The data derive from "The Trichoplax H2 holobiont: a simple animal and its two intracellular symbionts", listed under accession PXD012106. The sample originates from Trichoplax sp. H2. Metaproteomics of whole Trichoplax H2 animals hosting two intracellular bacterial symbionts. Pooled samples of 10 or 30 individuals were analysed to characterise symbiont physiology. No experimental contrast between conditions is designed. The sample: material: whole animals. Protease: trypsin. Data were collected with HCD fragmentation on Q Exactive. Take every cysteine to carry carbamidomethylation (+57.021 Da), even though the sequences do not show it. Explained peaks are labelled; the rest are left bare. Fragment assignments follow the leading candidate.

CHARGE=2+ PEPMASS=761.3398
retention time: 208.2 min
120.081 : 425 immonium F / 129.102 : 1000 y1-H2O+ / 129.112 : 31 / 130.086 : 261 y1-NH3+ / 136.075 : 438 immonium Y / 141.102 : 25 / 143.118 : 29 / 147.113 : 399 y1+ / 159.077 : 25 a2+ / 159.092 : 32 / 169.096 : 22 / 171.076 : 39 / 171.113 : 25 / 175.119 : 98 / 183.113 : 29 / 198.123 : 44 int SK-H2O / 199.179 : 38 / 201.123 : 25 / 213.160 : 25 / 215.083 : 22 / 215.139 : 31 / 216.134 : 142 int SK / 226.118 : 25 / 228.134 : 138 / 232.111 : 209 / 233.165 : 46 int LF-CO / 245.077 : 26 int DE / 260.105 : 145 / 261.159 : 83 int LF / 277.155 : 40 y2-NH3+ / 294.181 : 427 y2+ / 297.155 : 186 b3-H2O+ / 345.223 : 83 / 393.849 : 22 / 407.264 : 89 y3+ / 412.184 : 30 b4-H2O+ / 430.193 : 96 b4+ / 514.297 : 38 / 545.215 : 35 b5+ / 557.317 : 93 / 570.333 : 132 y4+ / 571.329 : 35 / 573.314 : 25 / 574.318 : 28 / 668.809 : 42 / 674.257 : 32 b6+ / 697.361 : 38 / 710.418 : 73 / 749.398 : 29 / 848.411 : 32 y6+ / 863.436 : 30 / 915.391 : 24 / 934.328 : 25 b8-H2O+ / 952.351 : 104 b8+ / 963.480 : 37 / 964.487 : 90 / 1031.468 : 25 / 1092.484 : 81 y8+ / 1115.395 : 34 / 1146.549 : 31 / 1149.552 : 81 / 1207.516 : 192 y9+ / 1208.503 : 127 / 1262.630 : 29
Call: (+42.01)-GSKDDEYDYLFK
Est. probability: 0.99
Elemental formula: C69H96N14O25
Error: -1.4 ppm
Explained intensity: 69%
Backbone bonds with an ion: 8 of 11
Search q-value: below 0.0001
Order not shown by the fragments: G1-K3, Y7-D8